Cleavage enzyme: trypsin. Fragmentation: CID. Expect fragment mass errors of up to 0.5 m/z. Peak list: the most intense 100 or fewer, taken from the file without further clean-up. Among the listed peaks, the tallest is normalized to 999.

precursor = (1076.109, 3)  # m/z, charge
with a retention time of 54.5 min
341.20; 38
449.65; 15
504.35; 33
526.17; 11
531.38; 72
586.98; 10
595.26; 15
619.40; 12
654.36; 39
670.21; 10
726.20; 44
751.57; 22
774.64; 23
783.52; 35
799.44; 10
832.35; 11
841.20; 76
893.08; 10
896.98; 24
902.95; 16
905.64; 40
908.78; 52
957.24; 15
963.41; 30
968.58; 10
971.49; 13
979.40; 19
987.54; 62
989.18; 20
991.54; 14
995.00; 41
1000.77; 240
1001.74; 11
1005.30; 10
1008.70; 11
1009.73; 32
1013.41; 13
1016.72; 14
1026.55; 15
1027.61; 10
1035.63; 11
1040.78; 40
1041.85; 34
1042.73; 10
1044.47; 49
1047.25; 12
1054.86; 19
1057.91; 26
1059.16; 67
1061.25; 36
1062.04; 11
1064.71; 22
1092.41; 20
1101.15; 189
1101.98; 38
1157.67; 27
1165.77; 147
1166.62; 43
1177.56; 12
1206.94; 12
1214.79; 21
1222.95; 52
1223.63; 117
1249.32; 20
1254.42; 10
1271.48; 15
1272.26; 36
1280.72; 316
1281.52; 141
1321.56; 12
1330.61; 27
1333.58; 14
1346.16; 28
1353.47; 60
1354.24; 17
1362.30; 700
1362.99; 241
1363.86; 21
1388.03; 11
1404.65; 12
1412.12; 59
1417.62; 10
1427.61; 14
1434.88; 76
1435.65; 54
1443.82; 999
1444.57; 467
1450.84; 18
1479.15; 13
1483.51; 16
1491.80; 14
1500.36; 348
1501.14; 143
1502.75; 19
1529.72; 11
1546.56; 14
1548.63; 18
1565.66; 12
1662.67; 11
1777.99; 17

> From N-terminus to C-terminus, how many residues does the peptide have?
26 residues.

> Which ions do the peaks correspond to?
341.20: b3, 504.35: b4, 531.38: y8²⁺, 654.36: y5, 783.52: y12²⁺, 905.64: y14²⁺, 1000.77: y24³⁺, 1101.15: y18²⁺, 1165.77: y19²⁺, 1222.95: y20²⁺, 1280.72: y21²⁺, 1362.30: y22²⁺, 1443.82: y23²⁺, 1500.36: y24²⁺

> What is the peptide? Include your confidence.
NLLYYDDEGGNYEDDNM[Oxidation]QYEDEPRPR 0.99

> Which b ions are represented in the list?
b3 and b4.

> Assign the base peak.
m/z 1443.82 is identified as y23²⁺, representing the last 23 residues (YYDDEGGNYEDDNMQYEDEPRPR), charge 2+.